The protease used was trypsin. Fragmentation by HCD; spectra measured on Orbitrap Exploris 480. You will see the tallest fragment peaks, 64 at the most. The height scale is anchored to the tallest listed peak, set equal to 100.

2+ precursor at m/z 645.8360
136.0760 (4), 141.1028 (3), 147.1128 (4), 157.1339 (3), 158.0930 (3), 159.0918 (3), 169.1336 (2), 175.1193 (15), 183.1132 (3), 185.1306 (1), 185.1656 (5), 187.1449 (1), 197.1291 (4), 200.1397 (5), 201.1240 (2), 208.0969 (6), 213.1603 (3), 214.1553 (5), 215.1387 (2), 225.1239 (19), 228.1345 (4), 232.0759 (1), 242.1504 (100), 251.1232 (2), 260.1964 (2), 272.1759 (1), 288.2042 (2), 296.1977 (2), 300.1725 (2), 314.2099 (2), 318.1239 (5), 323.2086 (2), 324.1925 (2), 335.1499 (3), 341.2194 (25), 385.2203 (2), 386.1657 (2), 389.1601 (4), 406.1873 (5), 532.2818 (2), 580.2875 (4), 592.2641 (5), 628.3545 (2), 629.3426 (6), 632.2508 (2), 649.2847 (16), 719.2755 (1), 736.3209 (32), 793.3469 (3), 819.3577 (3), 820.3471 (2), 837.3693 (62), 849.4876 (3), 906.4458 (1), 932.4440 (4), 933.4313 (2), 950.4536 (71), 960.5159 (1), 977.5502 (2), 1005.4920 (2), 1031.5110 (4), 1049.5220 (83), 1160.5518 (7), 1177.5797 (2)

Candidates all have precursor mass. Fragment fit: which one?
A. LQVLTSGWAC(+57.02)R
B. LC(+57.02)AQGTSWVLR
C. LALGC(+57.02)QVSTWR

A (LQVLTSGWAC(+57.02)R). Count the b and y ions that match: 12 for A, 3 for B and 3 for C.

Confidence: 0.99
Fragment assignments: y1 (175.1193) | y2 (335.1499) | y3 (406.1873) | y4 (592.2641) | y5 (649.2847) | y6 (736.3209) | y7 (837.3693) | y8 (950.4536) | y9 (1049.5220) | y10 (1177.5797) | b2 (242.1504) | b3 (341.2194) | y1-NH3 (158.0930) | y2-NH3 (318.1239) | y3-NH3 (389.1601) | y7-H2O (819.3577) | y7-NH3 (820.3471) | y8-H2O (932.4440) | y8-NH3 (933.4313) | y9-H2O (1031.5110) | y10-NH3 (1160.5518) | y10-H2O 2+ (580.2875) | b2-NH3 (225.1239) | b3-H2O (323.2086) | b3-NH3 (324.1925) | a2 (214.1553) | int(VL-CO) (185.1656) | int(LT-CO) (187.1449) | int(LT-H2O) (197.1291) | int(QV-CO) (200.1397) | int(VL) (213.1603) | int(LT) (215.1387) | int(QV) (228.1345) | int(AC(+57.02)) (232.0759) | int(VLT-H2O) (296.1977) | int(VLT) (314.2099) | immonium W (159.0918)